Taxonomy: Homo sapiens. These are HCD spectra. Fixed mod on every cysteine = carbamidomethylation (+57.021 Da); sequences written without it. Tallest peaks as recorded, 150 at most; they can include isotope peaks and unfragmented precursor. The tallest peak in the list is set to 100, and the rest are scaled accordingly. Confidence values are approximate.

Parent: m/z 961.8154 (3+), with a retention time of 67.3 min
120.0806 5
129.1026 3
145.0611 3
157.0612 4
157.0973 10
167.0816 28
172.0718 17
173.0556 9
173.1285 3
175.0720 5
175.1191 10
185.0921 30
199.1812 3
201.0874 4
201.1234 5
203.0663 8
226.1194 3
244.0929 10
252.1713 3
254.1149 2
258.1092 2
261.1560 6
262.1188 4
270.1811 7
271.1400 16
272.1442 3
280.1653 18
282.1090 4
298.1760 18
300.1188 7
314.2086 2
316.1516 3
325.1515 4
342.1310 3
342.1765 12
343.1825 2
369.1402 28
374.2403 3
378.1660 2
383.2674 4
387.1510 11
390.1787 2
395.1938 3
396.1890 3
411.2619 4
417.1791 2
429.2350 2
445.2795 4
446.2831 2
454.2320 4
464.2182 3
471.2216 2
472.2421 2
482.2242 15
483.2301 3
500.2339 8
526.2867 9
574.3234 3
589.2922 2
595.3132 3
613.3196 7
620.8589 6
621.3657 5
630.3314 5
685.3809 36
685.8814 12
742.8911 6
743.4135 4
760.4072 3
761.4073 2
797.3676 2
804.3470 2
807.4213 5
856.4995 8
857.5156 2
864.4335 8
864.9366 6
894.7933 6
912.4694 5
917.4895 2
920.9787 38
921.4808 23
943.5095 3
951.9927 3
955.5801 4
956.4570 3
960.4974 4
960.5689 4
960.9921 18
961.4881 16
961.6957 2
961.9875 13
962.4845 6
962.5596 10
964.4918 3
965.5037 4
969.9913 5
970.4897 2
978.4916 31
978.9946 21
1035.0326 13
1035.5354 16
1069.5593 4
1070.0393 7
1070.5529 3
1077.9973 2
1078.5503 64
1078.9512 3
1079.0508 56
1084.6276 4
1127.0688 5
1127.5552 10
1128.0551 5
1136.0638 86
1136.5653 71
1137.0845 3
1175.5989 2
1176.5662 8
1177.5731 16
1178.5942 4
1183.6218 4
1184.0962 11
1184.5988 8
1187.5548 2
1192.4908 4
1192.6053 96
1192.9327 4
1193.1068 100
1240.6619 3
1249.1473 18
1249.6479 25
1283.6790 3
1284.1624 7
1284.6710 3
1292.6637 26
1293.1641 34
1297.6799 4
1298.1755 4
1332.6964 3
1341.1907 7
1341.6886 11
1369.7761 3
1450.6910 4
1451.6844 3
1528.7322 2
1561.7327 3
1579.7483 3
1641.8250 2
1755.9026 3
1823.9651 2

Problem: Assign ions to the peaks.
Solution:
- int PS-CO, 157.0973
- int PS-H2O, 167.0816
- int SI-CO, 173.1285
- a2, 175.0720
- y1, 175.1191
- int PS, 185.0921
- int SI, 201.1234
- b2, 203.0663
- int NE, 244.0929
- int PSI-H2O, 280.1653
- b3-H2O, 282.1090
- int PSI, 298.1760
- b3, 300.1188
- int SIL, 314.2086
- int LDS, 316.1516
- int INN, 342.1765
- int INN iso1, 343.1825
- b4-H2O, 369.1402
- b4, 387.1510
- int PSIL, 411.2619
- int SILD, 429.2350
- a5, 472.2421
- b5-H2O, 482.2242
- b5-H2O iso1, 483.2301
- b5, 500.2339
- int PSILD, 526.2867
- b6-H2O, 595.3132
- b6, 613.3196
- y10^2+, 620.8589
- y10^2+ iso1, 621.3657
- y5, 630.3314
- y11^2+, 685.3809
- y11^2+ iso1, 685.8814
- y12^2+, 742.8911
- y6, 743.4135
- b8-H2O, 797.3676
- y13^2+, 807.4213
- y7, 856.4995
- y14^2+, 864.4335
- y14^2+ iso1, 864.9366
- y15-NH3^2+, 912.4694
- y15^2+, 920.9787
- y15^2+ iso1, 921.4808
- y16^2+, 978.4916
- y16^2+ iso1, 978.9946
- y17^2+, 1035.0326
- y17^2+ iso1, 1035.5354
- y18-NH3^2+, 1070.0393
- y18^2+, 1078.5503
- y18^2+ iso1, 1079.0508
- b20^2+, 1127.5552
- b20^2+ iso1, 1128.0551
- y19^2+, 1136.0638
- y19^2+ iso1, 1136.5653
- y20-NH3^2+, 1184.0962
- y20-NH3^2+ iso1, 1184.5988
- y20^2+, 1192.6053
- y20^2+ iso1, 1193.1068
- y21^2+, 1249.1473
- y21^2+ iso1, 1249.6479
- y22^2+, 1292.6637
- y22^2+ iso1, 1293.1641
- y23^2+, 1341.1907
- y23^2+ iso1, 1341.6886

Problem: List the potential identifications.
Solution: SDPSILDSLDLNEDEREVLINNINR - 99%

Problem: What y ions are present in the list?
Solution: y1, y5, y6, y7, y10, y11, y12, y13, y14, y15, y16, y17, y18, y19, y20, y21, y22 and y23.

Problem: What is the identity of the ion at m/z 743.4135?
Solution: At m/z 743.4135: y6, corresponding to the last 6 residues (INNINR), charge 1+.

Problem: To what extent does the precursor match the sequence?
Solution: By calculation the m/z is 961.8159, which means an error of -0.5 ppm.

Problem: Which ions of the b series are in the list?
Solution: b2, b3, b4, b5, b6 and b20.